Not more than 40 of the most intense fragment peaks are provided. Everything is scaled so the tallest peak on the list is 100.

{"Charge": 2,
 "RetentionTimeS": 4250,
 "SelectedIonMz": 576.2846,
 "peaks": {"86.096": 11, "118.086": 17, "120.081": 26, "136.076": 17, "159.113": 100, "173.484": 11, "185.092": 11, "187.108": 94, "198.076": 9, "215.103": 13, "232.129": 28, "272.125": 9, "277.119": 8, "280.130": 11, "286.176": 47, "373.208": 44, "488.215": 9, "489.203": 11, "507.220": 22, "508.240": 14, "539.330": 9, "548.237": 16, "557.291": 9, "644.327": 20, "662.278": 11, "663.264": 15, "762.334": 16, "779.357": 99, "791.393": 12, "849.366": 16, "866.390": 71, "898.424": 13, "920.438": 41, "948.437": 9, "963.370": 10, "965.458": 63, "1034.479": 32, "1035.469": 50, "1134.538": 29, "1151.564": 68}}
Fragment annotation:
| m/z | ion |
|---|---|
| 118.086 | y1 |
| 232.129 | y2 |
| 508.240 | y4 |
| 779.357 | y7 |
| 866.390 | y8 |
| 965.458 | y9 |
| 187.108 | b2 |
| 286.176 | b3 |
| 373.208 | b4 |
| 557.291 | b6 |
| 644.327 | b7 |
| 791.393 | b8 |
| 920.438 | b9 |
| 1034.479 | b10 |
| 215.103 | y2-17 |
| 762.334 | y7-17 |
| 849.366 | y8-17 |
| 948.437 | y9-17 |
| 159.113 | a2 |
| 1151.564 | precursor |
| 185.092 | SP internal |
| 272.125 | SPS internal |
| 277.119 | FE internal |
| 548.237 | PSSFE internal |
| 662.278 | PSSFEN internal |
| 120.081 | Imm-F |
Candidates:
  SVVSPSSFENV (0.99)
Theoretical neutral mass: 1150.5506 Da
Cleavages seen: 8 of 10
Source protein: Cell division control protein 42 homolog (CDC42, P60953)
Organism: Homo sapiens
Precursor neutral mass: 1150.555 Da

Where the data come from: The sample derives from Homo sapiens. Recorded for this sample: run type: fraction series; strain: SK-N-MC expressing HLA-A*02:01; material: cells; health: Ewing sarcoma; treatment: untreated; extract: HLA class I peptides (bb7.2 immunoprecipitation); fraction: 9. No protease digestion was performed before the peptides were measured. MS instrument: Orbitrap Fusion.